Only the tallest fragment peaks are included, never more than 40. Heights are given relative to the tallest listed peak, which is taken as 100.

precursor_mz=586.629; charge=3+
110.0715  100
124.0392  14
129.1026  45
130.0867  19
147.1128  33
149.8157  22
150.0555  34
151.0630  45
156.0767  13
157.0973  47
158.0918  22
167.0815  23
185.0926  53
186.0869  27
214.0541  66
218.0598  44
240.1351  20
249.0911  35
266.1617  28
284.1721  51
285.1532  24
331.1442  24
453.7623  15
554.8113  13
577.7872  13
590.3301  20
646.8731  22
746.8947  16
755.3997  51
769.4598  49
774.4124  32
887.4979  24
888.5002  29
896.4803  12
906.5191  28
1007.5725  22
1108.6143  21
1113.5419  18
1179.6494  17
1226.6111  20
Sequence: TM(ox)GC(cam)LATTHSK(hib)AIHK [fairly confident]
Modifications: oxidation on M2, carbamidomethylation on C4 and hydroxyisobutyrylation on K11
Share of listed intensity explained: 59%
Bond coverage: 9 of 14
Organism: Mus musculus
Order not shown by the fragments: T1-M2, G3-C4, S10-I13
Labelled peaks:
immonium H	110.0715
y1-H2O+	129.1026
y1-NH3+	130.0867
y1+	147.1128
b2-CH4SO+	185.0926
int. GC(cam)	218.0598
b2+	249.0911
y2-H2O+	266.1617
y2+	284.1721
int. GC(cam)L	331.1442
y7++	453.7623
y9++	554.8113
y10++	590.3301
y11++	646.8731
y13++	755.3997
y6+	769.4598
y7-H2O+	888.5002
y7+	906.5191
y8+	1007.5725
y9+	1108.6143
y10+	1179.6494

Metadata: The specimen is from Mus musculus. Cleavage enzyme: trypsin. Fragmentation was carried out by HCD, with Q Exactive Plus as the instrument.